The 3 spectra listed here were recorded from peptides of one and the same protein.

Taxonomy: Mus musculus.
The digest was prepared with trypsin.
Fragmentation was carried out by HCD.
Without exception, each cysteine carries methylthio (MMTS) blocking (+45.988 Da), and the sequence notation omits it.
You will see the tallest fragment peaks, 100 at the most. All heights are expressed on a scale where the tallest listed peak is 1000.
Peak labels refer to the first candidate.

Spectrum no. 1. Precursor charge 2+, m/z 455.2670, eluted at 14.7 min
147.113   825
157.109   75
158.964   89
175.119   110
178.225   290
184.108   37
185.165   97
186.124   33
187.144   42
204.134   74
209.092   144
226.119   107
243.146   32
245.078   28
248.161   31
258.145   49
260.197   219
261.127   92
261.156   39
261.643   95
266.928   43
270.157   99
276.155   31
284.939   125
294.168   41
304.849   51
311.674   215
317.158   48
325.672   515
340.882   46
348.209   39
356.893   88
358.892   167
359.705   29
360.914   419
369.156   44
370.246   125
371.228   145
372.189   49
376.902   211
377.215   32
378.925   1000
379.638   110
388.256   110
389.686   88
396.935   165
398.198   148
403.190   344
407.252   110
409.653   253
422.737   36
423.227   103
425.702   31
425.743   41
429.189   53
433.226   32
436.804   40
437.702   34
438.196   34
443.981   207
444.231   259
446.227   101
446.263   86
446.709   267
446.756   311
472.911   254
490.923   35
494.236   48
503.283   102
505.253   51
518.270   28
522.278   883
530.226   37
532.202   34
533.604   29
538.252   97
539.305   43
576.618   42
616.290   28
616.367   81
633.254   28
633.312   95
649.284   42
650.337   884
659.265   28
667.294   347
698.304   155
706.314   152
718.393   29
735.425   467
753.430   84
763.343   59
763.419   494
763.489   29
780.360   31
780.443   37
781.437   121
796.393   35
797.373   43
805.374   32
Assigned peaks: 650.337: b5+, 522.278: b4+, 147.113: y1+, 325.672: b5++, 763.419: b6+, 735.425: a6+, 446.756: p-NH3++, 260.197: y2+, 371.228: y3-NH3+, 370.246: y3-H2O+, 388.256: y3+, 407.252: b3+, 503.283: y4+, 633.312: b5-NH3+, 261.643: b4++, 446.263: p-H2O++, 753.430: y6+, 616.367: y5+, 505.253: b4-NH3+, 317.158: b5-NH3++, 494.236: HIDQ internal, 294.168: b2+, 377.215: y6++, 276.155: b2-H2O+
Best hit: RHIDQLK
Estimated confidence: firm, 99%
Likely also present: NKEDFEK [z=2] - 243.146: b2+, 372.189: b3+, 423.227: y3+, 538.252: y4+, 667.294: y5+

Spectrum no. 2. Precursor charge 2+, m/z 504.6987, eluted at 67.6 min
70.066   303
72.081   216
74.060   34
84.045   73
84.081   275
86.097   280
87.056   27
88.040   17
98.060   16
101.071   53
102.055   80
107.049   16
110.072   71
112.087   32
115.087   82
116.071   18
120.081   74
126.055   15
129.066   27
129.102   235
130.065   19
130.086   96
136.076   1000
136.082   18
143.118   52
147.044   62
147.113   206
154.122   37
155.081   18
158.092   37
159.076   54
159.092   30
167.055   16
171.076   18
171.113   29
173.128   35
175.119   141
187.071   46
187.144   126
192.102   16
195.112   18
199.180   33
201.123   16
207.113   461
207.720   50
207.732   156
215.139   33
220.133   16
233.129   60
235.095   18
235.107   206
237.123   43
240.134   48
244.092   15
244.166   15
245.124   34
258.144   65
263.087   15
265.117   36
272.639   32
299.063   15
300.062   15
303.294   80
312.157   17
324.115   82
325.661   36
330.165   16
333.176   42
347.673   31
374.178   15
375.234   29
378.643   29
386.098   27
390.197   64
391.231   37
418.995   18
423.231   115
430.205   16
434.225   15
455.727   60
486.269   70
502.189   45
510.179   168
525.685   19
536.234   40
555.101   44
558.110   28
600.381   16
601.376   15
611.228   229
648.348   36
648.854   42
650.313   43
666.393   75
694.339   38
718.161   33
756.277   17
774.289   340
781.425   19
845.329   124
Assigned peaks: 136.076: immonium Y, 207.113: a2+, 774.289: y6+, 611.228: y5+, 235.107: b2+, 510.179: y4+, 175.119: y1+, 845.329: y7+, 324.115: y2+, 102.055: immonium E, 84.045: immonium E-H2O, 158.092: y1-NH3+, 74.060: immonium T, 112.087: immonium R-NH3, 378.643: y6-H2O++, 756.277: y6-H2O+
Best hit: YAYTGECR
Estimated confidence: firm, 99%

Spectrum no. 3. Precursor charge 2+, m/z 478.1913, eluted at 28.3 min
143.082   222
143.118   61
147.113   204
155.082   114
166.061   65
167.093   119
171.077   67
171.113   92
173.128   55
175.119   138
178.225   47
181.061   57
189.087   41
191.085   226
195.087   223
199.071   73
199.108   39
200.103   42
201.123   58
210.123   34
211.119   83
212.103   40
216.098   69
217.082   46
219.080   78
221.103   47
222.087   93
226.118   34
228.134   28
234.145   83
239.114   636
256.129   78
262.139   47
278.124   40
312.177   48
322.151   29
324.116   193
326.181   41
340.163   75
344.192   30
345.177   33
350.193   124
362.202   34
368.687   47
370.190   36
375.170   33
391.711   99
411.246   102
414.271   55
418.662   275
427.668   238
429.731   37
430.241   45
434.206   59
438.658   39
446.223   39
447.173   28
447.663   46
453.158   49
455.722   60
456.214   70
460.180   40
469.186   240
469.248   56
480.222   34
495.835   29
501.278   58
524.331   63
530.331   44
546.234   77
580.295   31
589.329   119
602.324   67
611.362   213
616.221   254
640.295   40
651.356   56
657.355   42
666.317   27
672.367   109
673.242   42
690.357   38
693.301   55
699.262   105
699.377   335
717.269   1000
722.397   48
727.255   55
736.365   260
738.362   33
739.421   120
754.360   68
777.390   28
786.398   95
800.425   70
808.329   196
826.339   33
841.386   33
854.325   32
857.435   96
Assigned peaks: 717.269: y5+, 239.114: b2+, 418.662: y6-H2O++, 616.221: y4+, 469.186: p-H2O++, 427.668: y6++, 324.116: y2+, 175.119: y1+, 699.262: y5-H2O+, 211.119: a2+, 340.163: b3+, 453.158: y3+, 221.103: b2-H2O+, 854.325: y6+, 322.151: b3-H2O+
Best hit: THTYECR
Estimated confidence: firm, 99%

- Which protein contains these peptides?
  DNA-directed RNA polymerase II subunit RPB2 (Polr2b, Q8CFI7).

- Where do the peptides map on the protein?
  YAYTGECR (215-222), RHIDQLK (638-644), THTYECR (1132-1138).

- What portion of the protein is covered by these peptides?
  Sequence coverage: 22/1174 residues, 2%.